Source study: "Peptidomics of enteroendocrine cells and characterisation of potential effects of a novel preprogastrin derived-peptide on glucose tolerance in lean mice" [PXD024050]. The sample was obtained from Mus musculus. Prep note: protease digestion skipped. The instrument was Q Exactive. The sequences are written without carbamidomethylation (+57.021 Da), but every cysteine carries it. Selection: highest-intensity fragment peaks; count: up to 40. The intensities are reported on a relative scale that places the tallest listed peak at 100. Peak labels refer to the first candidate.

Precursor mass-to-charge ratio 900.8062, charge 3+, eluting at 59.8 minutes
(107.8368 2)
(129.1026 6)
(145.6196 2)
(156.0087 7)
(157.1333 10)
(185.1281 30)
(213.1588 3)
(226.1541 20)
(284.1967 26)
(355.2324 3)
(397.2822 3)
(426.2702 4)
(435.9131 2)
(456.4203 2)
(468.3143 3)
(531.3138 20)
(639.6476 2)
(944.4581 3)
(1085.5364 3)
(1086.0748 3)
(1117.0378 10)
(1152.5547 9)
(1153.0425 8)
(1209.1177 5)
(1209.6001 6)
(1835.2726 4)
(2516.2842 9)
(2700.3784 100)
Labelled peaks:
y19^2	1117.0378
y20^2	1152.5547
y21^2	1209.1177
y22	2516.2842
b2	185.1281
b3	284.1967
b4	397.2822
b5	468.3143
a2	157.1333
int AVLA	355.2324
Match: LAVLAERPDLVERVM(+15.99)VTRSLCAEG (prob. 0.60) or LVAALYGCCHQRISQRKDQQRL (prob. 0.15)
Observed mass: 2699.397 Da